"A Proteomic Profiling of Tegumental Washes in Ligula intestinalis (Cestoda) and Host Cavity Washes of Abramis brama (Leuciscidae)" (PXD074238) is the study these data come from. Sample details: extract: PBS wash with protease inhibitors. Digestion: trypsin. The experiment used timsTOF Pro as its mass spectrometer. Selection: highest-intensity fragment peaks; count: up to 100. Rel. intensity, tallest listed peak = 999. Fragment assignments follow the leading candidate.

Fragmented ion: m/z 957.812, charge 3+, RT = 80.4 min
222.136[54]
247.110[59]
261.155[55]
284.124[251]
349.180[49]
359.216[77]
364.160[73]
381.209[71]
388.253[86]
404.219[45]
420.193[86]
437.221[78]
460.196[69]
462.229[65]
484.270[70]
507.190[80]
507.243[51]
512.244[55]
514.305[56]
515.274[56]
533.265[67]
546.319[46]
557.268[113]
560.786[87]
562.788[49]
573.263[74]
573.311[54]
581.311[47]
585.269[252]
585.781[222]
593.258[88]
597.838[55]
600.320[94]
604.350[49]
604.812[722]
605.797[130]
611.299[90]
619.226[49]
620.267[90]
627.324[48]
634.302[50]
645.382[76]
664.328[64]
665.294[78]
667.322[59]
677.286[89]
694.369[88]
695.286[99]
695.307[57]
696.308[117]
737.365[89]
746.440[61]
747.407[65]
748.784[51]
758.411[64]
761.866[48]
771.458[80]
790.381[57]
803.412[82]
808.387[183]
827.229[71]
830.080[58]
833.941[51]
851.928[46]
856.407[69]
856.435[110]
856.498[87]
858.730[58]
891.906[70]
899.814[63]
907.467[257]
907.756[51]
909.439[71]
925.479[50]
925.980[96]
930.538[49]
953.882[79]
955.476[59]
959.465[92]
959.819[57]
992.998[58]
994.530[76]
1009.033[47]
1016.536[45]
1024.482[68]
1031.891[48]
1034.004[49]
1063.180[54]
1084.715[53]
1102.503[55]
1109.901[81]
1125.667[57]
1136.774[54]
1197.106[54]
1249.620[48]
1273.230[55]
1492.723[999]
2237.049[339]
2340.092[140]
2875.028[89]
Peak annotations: 381.209 is y3 | 512.244 is y4 | 907.467 is y8 | 604.812 is y11++ | 695.307 is b6 | 808.387 is b7 | 909.439 is b8 | 737.365 is y14-H2O++ | 507.190 is b4-H2O | 620.267 is b5-H2O | 677.286 is b6-H2O | 790.381 is b7-H2O
Ranked matches:
- EMYTLGITNFPIPGEPGFPLNAMYAK (90%)
Elemental formula: C134H199N29O37S2
Theoretical neutral mass: 2870.4023 Da
Explained intensity: 19%
Measured neutral mass: 2870.414 Da